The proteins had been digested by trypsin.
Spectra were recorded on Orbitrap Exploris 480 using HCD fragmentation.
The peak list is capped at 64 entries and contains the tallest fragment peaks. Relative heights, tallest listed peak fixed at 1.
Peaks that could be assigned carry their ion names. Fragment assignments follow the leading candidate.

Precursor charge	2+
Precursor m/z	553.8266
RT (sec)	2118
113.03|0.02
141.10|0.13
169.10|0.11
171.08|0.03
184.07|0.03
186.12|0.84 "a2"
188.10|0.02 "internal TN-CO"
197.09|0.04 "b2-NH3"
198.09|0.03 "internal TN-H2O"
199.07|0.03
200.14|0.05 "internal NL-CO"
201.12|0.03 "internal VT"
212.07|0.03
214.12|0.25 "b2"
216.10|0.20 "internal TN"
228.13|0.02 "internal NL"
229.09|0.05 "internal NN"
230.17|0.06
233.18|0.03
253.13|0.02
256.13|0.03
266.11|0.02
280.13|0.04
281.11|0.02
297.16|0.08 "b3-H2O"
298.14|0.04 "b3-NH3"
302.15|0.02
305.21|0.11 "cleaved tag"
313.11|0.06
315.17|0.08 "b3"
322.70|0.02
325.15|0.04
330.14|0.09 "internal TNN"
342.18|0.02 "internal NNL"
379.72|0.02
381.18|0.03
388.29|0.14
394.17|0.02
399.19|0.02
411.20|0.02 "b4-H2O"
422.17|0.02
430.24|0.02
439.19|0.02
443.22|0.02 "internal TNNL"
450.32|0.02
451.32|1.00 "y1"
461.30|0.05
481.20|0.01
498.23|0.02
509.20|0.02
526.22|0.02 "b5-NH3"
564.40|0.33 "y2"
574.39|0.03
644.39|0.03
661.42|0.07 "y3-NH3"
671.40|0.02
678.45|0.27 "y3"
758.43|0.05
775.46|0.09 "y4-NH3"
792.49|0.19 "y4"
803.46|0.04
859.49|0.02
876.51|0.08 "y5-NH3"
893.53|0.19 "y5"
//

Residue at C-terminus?
K, that is, lysine.

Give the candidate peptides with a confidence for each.
NVTNNLK[+304.2071]
Posterior probability: 0.99
Competing matches: -

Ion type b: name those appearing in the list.
b2 and b3.

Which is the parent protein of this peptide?
Tropomyosin alpha-3 chain (TPM3, P06753), residues 200 to 206; it is shared, with other genes numbering 1.